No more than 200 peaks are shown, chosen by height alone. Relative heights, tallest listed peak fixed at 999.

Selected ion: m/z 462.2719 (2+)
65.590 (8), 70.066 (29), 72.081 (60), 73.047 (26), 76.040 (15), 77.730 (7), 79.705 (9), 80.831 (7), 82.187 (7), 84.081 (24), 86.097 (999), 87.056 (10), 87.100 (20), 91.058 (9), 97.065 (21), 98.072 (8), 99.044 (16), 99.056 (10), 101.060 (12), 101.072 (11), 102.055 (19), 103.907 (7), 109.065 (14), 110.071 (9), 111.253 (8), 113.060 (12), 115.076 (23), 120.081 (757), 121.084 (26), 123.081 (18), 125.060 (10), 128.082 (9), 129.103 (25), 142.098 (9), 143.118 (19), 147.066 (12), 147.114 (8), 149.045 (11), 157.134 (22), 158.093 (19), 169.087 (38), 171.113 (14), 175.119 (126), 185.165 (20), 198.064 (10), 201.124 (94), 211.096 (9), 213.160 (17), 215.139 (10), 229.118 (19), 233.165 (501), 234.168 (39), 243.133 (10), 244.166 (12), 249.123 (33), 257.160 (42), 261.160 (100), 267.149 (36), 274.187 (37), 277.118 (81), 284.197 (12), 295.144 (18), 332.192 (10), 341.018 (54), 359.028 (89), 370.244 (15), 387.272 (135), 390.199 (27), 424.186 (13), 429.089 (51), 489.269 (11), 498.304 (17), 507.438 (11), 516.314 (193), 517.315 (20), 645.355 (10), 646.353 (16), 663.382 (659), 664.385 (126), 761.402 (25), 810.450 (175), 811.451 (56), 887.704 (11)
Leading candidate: LFFEIVR
Confidence: very strong, 99%
Formula: C46H70N10O10; Calculated monoisotopic mass: 922.5276 Da; Precursor error: +1.7 ppm; Cleavages seen: 6 of 6; Measured neutral mass: 922.529 Da; Residues whose order the peaks leave open: none
Peak assignments: 72.081 is V immonium | 86.097 is L/I immonium | 87.100 is L/I immonium M+1 | 102.055 is E immonium | 120.081 is F immonium | 121.084 is F immonium M+1 | 158.093 is y1-NH3 | 175.119 is y1 | 185.165 is internal IV-CO | 213.160 is internal IV | 215.139 is internal EI-CO | 233.165 is a2 | 234.168 is a2 M+1 | 243.133 is internal EI | 249.123 is internal FE-CO | 257.160 is y2-NH3 | 261.160 is b2 | 267.149 is internal FF-CO | 274.187 is y2 | 277.118 is internal FE | 295.144 is internal FF | 332.192 is y5²⁺ | 370.244 is y3-NH3 | 387.272 is y3 | 390.199 is internal FEI | 424.186 is internal FFE | 489.269 is internal FEIV | 498.304 is y4-H2O | 516.314 is y4 | 517.315 is y4 M+1 | 646.353 is y5-NH3 | 663.382 is y5 | 664.385 is y5 M+1 | 810.450 is y6 | 811.451 is y6 M+1

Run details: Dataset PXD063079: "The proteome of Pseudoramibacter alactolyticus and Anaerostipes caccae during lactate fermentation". Species in the dataset: Anaerostipes caccae and Pseudoramibacter alactolyticus. Proteomics of the chain-elongating bacteria Pseudoramibacter alactolyticus and Anaerostipes caccae grown on lactate with added acetate. For P. alactolyticus, the effect of leaving out acetate on the soluble proteome was also tested by comparing cultures grown on lactate with and without acetate. Sample details: material: cells; time: mid-exponential phase. Proteolysis: trypsin. These are HCD spectra acquired on Q Exactive.